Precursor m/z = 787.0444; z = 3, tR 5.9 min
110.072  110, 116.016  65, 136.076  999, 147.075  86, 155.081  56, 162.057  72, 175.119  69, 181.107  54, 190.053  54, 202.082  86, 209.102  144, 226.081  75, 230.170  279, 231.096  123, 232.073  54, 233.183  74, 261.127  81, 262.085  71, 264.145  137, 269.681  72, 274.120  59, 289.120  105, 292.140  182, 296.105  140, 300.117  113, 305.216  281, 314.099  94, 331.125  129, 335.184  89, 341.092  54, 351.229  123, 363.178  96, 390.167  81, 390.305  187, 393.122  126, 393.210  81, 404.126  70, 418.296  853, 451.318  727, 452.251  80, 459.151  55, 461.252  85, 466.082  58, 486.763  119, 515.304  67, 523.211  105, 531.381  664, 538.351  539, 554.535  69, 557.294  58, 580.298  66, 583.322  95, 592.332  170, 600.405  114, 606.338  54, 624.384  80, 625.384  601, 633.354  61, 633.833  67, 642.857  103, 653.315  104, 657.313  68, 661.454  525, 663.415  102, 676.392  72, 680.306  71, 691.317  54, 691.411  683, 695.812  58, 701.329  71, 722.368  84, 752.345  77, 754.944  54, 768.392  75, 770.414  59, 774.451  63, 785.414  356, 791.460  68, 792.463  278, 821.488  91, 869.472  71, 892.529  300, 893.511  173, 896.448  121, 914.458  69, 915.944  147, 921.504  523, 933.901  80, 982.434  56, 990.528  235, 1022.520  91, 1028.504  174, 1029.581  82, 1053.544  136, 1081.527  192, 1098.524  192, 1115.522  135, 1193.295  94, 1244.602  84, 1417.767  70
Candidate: (tmtpro)-LLC(cam)TEC(cam)YSNEC(cam)SSK(tmtpro)
Probability correct: 99%
Could also be: none found
Precursor mass error: -1.6 ppm; Explained intensity: 55%; Backbone bonds with an ion: 13 of 13; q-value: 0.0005; Source protein: Four and a half LIM domains protein 5 (FHL5, Q5TD97); Residues: 88-101; Observed mass: 2358.111 Da; Order taken from the database: none
Ion assignments:
| m/z | ion |
|---|---|
| 451.318 | y1 |
| 538.351 | y2 |
| 269.681 | y2 2+ |
| 625.384 | y3 |
| 785.414 | y4 |
| 393.210 | y4 2+ |
| 914.458 | y5 |
| 1028.504 | y6 |
| 1115.522 | y7 |
| 418.296 | b1 |
| 531.381 | b2 |
| 691.411 | b3 |
| 792.463 | b4 |
| 921.504 | b5 |
| 1081.527 | b6 |
| 1244.602 | b7 |
| 768.392 | y4-NH3 |
| 896.448 | y5-H2O |
| 774.451 | b4-H2O |
| 390.305 | a1 |
| 663.415 | a3 |
| 893.511 | a5 |
| 1053.544 | a6 |
| 202.082 | internal-SN |
| 231.096 | internal-TE |
| 262.085 | internal-C(cam)T |
| 274.120 | internal-LC(cam) |
| 331.125 | internal-SNE |
| 404.126 | internal-NEC(cam) |
| 136.076 | Imm-Y |
| 305.216 | tag ion |

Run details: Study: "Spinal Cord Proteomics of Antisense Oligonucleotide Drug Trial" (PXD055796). Species sampled: Homo sapiens. Sample conditions: run type: fraction series; material: spinal cord tissue; extract: high-pH reversed-phase peptide fraction; fraction: 86. The proteins had been digested by trypsin. Instrument and fragmentation method: Orbitrap Astral, HCD.